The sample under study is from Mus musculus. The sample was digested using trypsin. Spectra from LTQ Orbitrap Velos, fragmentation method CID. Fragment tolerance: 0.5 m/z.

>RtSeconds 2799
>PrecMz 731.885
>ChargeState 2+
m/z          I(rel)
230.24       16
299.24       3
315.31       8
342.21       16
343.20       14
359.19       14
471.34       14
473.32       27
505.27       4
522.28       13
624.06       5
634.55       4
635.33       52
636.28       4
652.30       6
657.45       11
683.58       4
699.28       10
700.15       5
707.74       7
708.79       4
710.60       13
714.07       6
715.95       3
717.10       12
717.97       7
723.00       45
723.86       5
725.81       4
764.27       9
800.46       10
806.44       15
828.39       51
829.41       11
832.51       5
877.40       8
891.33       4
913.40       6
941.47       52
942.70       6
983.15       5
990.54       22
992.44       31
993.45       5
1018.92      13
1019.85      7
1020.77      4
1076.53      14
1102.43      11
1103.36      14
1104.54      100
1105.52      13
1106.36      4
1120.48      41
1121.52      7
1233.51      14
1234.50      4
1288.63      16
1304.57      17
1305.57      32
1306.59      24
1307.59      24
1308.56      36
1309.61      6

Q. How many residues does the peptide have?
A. Residue count: 9.

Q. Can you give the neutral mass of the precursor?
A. In daltons, 1461.755, from (m/z − 1.00728) × 2.

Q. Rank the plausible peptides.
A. (+229.16)-LQC(+125.05)ELYPSR [99%]

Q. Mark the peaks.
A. 1104.54: b6, 635.33: y5, 941.47: b5, 828.39: b4, 723.00: precursor-H2O^2, 1120.48: y8, 992.44: y7, 1288.63: b8, 342.21: y3-NH3, 471.34: b2, 359.19: y3, 343.20: b1, 1076.53: a6, 1105.52: b6 iso1, 522.28: y4, 829.41: b4 iso1, 1102.43: y8-H2O, 699.28: b3, 764.27: y6, 315.31: a1, 1121.52: y8 iso1, 913.40: a5, 993.45: y7 iso1, 700.15: b3 iso1, 505.27: y4-NH3, 636.28: y5 iso1

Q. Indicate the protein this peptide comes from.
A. Disco-interacting protein 2 homolog A (Dip2a, Q8BWT5), residues 1133 to 1141 (other genes whose proteins hold it: 1).